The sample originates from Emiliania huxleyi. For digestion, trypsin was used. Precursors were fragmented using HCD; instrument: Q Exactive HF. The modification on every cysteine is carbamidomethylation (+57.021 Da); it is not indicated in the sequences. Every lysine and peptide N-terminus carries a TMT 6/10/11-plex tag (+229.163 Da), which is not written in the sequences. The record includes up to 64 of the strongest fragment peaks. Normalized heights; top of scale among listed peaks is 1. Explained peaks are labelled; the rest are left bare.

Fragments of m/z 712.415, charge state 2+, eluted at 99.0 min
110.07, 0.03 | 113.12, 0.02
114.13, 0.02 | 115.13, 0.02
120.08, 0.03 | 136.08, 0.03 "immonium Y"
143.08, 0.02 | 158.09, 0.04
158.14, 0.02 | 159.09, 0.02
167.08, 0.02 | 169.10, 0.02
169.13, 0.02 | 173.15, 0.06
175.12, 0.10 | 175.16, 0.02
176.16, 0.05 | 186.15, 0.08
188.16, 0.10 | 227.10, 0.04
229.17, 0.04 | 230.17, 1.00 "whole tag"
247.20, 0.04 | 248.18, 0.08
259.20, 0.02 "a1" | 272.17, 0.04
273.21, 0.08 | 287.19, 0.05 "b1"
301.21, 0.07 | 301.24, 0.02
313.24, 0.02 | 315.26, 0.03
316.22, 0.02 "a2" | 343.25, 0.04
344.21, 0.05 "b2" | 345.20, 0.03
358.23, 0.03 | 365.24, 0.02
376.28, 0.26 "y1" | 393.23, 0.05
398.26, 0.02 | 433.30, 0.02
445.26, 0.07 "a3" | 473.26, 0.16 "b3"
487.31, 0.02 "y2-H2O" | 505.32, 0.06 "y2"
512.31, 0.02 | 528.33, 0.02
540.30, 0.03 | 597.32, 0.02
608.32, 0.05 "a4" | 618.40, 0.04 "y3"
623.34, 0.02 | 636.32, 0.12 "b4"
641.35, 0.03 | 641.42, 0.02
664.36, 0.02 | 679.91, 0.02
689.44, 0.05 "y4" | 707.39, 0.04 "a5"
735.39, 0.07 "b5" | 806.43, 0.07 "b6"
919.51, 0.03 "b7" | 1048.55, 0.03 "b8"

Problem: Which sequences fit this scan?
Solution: GGEYVALEK, secure, 99%